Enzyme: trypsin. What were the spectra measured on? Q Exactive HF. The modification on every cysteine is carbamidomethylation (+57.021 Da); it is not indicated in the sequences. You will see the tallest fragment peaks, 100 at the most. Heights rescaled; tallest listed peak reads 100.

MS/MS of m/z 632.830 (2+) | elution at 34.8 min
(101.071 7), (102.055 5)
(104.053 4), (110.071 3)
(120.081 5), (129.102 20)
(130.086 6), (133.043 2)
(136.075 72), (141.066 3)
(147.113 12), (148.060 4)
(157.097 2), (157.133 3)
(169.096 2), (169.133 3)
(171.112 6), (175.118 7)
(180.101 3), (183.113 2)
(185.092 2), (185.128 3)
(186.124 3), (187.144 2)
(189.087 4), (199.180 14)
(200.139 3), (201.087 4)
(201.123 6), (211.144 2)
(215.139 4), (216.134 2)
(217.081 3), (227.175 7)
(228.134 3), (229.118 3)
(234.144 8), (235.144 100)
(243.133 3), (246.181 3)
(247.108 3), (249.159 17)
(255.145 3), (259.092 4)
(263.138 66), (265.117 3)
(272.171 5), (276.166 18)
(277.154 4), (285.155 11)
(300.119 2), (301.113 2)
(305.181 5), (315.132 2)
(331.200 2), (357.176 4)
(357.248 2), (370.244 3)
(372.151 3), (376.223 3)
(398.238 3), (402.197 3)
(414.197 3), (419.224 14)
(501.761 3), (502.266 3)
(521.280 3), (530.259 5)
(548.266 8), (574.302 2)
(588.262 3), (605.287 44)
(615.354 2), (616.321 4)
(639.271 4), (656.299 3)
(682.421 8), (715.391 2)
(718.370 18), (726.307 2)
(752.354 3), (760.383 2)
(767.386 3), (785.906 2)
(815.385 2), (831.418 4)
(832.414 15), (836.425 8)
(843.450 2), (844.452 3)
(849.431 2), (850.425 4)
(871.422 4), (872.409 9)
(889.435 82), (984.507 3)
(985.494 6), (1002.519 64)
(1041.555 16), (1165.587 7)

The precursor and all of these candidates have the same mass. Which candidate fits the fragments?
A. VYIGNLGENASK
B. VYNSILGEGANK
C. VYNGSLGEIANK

A

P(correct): 0.99
Peak assignments:
147.113 y1 +K
234.144 y2 +S
305.181 y3 +A
419.224 y4 +N
548.266 y5 +E
605.287 y6 +G
718.370 y7 +L
832.414 y8 +N
889.435 y9 +G
1002.519 y10 +I
501.761 y10^2
1165.587 y11 +Y
263.138 b2 +VY
376.223 b3 +I
129.102 y1-H2O
130.086 y1-NH3
216.134 y2-H2O
402.197 y4-NH3
588.262 y6-NH3
815.385 y8-NH3
871.422 y9-H2O
872.409 y9-NH3
984.507 y10-H2O
985.494 y10-NH3
530.259 b5-NH3
235.144 a2
171.112 internal IG
200.139 internal NL-CO
228.134 internal NL
249.159 internal YI-CO
277.154 internal YI
285.155 internal IGN
301.113 internal GEN
315.132 internal ENA
372.151 internal GENA
398.238 internal IGNL
414.197 internal NLGE
102.055 immonium E
136.075 immonium Y
502.266 y10^2 M+1